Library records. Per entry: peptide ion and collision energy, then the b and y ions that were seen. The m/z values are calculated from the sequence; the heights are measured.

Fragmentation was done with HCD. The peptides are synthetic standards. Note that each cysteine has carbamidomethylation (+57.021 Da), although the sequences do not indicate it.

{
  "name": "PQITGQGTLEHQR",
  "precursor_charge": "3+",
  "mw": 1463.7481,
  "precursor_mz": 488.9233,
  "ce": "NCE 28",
  "mass_to_charge": [175.119, 220.622, 226.119, 303.178, 339.203, 341.685, 392.209, 420.720, 440.236, 484.749, 513.260, 563.784, 569.279, 581.796, 620.326, 682.352, 682.363, 684.355, 783.400, 783.411, 840.432, 1025.512, 1025.526, 1126.560],
  "i": [10, 8, 77, 13, 24, 17, 18, 10, 40, 6, 35, 57, 41, 5, 100, 30, 30, 34, 17, 17, 23, 10, 10, 7],
  "ann": ["y(1)", "y(3)²⁺", "b(2)", "y(2)", "b(3)", "y(5)²⁺", "y(6)²⁺", "y(7)²⁺", "y(3)", "y(8)²⁺", "y(9)²⁺", "y(10)²⁺", "y(4)", "b(11)²⁺", "y(11)²⁺", "b(7)", "y(5)", "y(12)²⁺", "b(8)", "y(6)", "y(7)", "y(9)", "b(10)", "y(10)"]
}

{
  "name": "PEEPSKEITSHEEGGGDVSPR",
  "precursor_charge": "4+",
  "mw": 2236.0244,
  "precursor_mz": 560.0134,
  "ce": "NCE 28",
  "mass_to_charge": [175.119, 227.103, 272.172, 334.666, 356.145, 359.204, 399.187, 412.535, 453.198, 455.549, 455.729, 458.272, 498.563, 517.570, 536.578, 540.230, 570.257, 573.299, 593.927, 613.773, 618.299, 627.969, 630.321, 664.297, 668.325, 670.984, 682.820, 687.342, 713.998, 720.839, 744.363, 775.852, 785.361, 873.406, 890.387, 1002.449],
  "i": [16, 37, 27, 5, 38, 100, 27, 11, 7, 43, 18, 64, 53, 24, 9, 21, 17, 14, 57, 10, 23, 42, 19, 55, 15, 32, 14, 23, 41, 63, 61, 11, 51, 28, 54, 10],
  "ann": ["y(1)", "b(2)", "y(2)", "b(6)²⁺", "b(3)", "y(3)", "b(7)²⁺", "b(11)³⁺", "b(4)", "b(12)³⁺", "b(8)²⁺", "y(4)", "b(13)³⁺", "b(14)³⁺", "b(15)³⁺", "b(5)", "y(11)²⁺", "y(5)", "b(17)³⁺", "y(12)²⁺", "b(11)²⁺", "y(18)³⁺", "y(6)", "y(13)²⁺", "b(6)", "y(19)³⁺", "b(12)²⁺", "y(7)", "y(20)³⁺", "y(14)²⁺", "y(8)", "b(14)²⁺", "y(15)²⁺", "y(9)", "b(17)²⁺", "y(10)"]
}

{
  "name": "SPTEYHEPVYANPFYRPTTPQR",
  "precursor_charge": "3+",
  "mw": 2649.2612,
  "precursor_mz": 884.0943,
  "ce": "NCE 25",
  "mass_to_charge": [175.119, 415.182, 578.246, 715.305, 724.376, 844.347, 855.442, 903.968, 968.489, 1037.019, 1118.550, 1233.595],
  "i": [4, 10, 15, 16, 4, 36, 18, 100, 42, 42, 21, 4],
  "ann": ["y(1)", "b(4)", "b(5)", "b(6)", "y(12)²⁺", "b(7)", "y(14)²⁺", "y(15)²⁺", "y(16)²⁺", "y(17)²⁺", "y(18)²⁺", "y(20)²⁺"]
}

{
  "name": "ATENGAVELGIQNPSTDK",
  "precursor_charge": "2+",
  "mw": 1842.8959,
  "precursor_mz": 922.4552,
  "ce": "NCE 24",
  "mass_to_charge": [147.113, 173.092, 262.140, 416.178, 450.219, 473.199, 544.236, 547.272, 643.305, 661.315, 772.347, 789.374, 885.431, 902.458, 942.453, 959.479, 1055.537, 1072.563, 1183.595, 1201.606, 1297.638, 1300.674, 1371.711, 1428.733, 1542.776],
  "i": [8, 4, 6, 6, 3, 8, 12, 57, 15, 30, 25, 25, 13, 17, 11, 100, 10, 49, 7, 81, 8, 50, 10, 12, 5],
  "ann": ["y(1)", "b(2)", "y(2)", "b(4)", "y(4)", "b(5)", "b(6)", "y(5)", "b(7)", "y(6)", "b(8)", "y(7)", "b(9)", "y(8)", "b(10)", "y(9)", "b(11)", "y(10)", "b(12)", "y(11)", "b(13)", "y(12)", "y(13)", "y(14)", "y(15)"]
}

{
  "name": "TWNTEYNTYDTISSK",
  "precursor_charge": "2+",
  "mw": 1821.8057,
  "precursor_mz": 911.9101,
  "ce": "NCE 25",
  "mass_to_charge": [147.113, 234.145, 288.134, 321.177, 402.177, 434.261, 503.225, 535.309, 632.267, 650.336, 768.347, 795.331, 813.399, 861.386, 909.374, 914.447, 1028.490, 1191.553, 1288.512, 1320.595, 1421.643, 1535.686],
  "i": [4, 10, 92, 47, 21, 10, 15, 17, 12, 24, 7, 6, 23, 6, 2, 26, 54, 100, 2, 45, 50, 84],
  "ann": ["y(1)", "y(2)", "b(2)", "y(3)", "b(3)", "y(4)", "b(4)", "y(5)", "b(5)", "y(6)", "y(13)²⁺", "b(6)", "y(7)", "y(14)²⁺", "b(7)", "y(8)", "y(9)", "y(10)", "b(10)", "y(11)", "y(12)", "y(13)"]
}

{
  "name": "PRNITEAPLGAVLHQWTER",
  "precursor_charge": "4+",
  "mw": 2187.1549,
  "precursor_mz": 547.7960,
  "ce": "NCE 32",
  "mass_to_charge": [175.119, 254.161, 286.140, 291.672, 356.193, 368.204, 391.711, 405.209, 428.707, 440.238, 469.589, 481.288, 485.249, 534.783, 570.301, 582.336, 591.289, 598.812, 655.354, 703.881, 711.378, 719.347, 739.399, 782.416, 856.406, 969.490, 1068.558, 1196.617, 1309.701],
  "i": [12, 7, 3, 7, 22, 9, 20, 6, 14, 9, 57, 15, 15, 12, 12, 14, 17, 100, 51, 82, 56, 23, 9, 65, 37, 19, 6, 10, 4],
  "ann": ["y(1)", "b(2)", "y(6)³⁺", "b(5)²⁺", "b(6)²⁺", "b(3)", "b(7)²⁺", "y(3)", "y(6)²⁺", "b(8)²⁺", "y(12)³⁺", "b(4)", "y(7)²⁺", "y(8)²⁺", "y(9)²⁺", "b(5)", "y(4)", "y(10)²⁺", "y(11)²⁺", "y(12)²⁺", "b(6)", "y(5)", "y(13)²⁺", "b(7)", "y(6)", "y(7)", "y(8)", "y(10)", "y(11)"]
}

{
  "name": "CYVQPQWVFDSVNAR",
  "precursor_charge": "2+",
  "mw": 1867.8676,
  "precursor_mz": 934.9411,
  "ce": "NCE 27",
  "mass_to_charge": [175.119, 246.156, 324.101, 360.199, 423.170, 546.299, 551.228, 659.831, 661.326, 808.395, 907.463, 962.419, 1093.542, 1221.601, 1318.654, 1446.712, 1545.781],
  "i": [4, 2, 50, 5, 46, 13, 17, 14, 6, 21, 15, 3, 18, 4, 100, 10, 6],
  "ann": ["y(1)", "y(2)", "b(2)", "y(3)", "b(3)", "y(5)", "b(4)", "y(11)²⁺", "y(6)", "y(7)", "y(8)", "b(7)", "y(9)", "y(10)", "y(11)", "y(12)", "y(13)"]
}

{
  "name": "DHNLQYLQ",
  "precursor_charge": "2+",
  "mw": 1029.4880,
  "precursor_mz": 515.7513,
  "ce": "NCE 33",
  "mass_to_charge": [147.076, 240.614, 253.093, 260.160, 304.643, 367.136, 386.175, 423.224, 442.717, 480.220, 608.279, 771.342, 884.426],
  "i": [33, 1, 24, 9, 19, 29, 10, 1, 1, 37, 100, 84, 11],
  "ann": ["y(1)", "b(4)²⁺", "b(2)", "y(2)", "b(5)²⁺", "b(3)", "b(6)²⁺", "y(3)", "b(7)²⁺", "b(4)", "b(5)", "b(6)", "b(7)"]
}

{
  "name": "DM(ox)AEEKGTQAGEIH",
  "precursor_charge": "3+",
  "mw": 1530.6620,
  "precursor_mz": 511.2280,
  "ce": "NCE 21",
  "mass_to_charge": [156.077, 263.070, 263.635, 269.161, 327.664, 334.107, 360.647, 378.188, 398.203, 439.682, 455.225, 463.149, 470.746, 503.711, 526.262, 535.267, 539.229, 592.192, 599.789, 632.262, 635.307, 654.321, 688.804, 755.368, 777.308, 812.390, 878.356, 1006.415, 1263.516],
  "i": [7, 30, 1, 5, 3, 7, 1, 1, 1, 2, 11, 3, 3, 6, 16, 12, 4, 1, 25, 2, 100, 3, 1, 1, 1, 1, 2, 1, 1],
  "ann": ["y(1)", "b(2)", "y(5)²⁺", "y(2)", "y(6)²⁺", "b(3)", "b(6)²⁺", "y(7)²⁺", "y(3)", "b(8)²⁺", "y(4)", "b(4)", "y(9)²⁺", "b(9)²⁺", "y(5)", "y(10)²⁺", "b(10)²⁺", "b(5)", "y(11)²⁺", "b(12)²⁺", "y(12)²⁺", "y(6)", "b(13)²⁺", "y(7)", "b(7)", "y(8)", "b(8)", "b(9)", "b(12)"]
}